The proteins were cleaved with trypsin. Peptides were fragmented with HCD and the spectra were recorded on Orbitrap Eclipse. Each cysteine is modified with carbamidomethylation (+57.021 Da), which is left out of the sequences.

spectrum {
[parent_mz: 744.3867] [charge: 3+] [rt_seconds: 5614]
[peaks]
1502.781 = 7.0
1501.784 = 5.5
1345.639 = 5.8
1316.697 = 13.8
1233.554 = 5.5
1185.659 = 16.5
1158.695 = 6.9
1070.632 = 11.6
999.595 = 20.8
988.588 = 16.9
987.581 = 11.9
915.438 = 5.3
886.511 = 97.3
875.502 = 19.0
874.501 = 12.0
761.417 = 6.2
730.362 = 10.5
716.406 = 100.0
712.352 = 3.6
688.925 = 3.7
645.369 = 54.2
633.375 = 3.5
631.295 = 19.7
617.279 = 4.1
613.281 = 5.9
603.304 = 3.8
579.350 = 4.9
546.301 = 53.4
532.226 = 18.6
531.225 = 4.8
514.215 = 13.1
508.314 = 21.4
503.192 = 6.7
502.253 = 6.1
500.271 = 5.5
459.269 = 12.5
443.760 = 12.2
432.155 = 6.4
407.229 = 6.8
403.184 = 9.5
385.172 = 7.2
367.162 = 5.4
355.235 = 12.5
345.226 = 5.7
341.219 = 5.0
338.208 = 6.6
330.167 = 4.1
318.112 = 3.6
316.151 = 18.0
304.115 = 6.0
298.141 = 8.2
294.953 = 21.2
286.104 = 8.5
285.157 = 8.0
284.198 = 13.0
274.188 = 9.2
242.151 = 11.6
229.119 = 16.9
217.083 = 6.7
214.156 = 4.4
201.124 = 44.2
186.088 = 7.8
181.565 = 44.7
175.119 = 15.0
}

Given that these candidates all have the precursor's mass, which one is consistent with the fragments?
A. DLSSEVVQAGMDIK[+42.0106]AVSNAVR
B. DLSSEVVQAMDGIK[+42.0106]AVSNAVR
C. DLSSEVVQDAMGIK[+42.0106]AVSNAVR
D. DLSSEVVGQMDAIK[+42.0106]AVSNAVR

D, sequence DLSSEVVGQMDAIK[+42.0106]AVSNAVR.

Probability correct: 99%
Peak labels: y1 = 175.119 | internal GQ = 186.088 | a2 = 201.124 | internal K[+42.0106]A-CO = 214.156 | internal SE = 217.083 | b2 = 229.119 | internal K[+42.0106]A = 242.151 | y2 = 274.188 | internal IK[+42.0106] = 284.198 | internal VGQ = 285.157 | internal SSE-H2O = 286.104 | b3-H2O = 298.141 | internal SSE = 304.115 | b3 = 316.151 | internal MDA = 318.112 | internal K[+42.0106]AV = 341.219 | y3 = 345.226 | internal AIK[+42.0106] = 355.235 | b4-H2O = 385.172 | b4 = 403.184 | internal GQMD = 432.155 | y8^2+ = 443.760 | y4 = 459.269 | b5-H2O = 514.215 | b5 = 532.226 | y5 = 546.301 | a6 = 603.304 | b6-H2O = 613.281 | b6 = 631.295 | y6 = 645.369 | b7-H2O = 712.352 | y7 = 716.406 | b7 = 730.362 | y8 = 886.511 | b9 = 915.438 | y9 = 999.595 | y10 = 1070.632 | y11 = 1185.659 | y12 = 1316.697 | b13 = 1345.639 | y14 = 1501.784 | y14 13C = 1502.781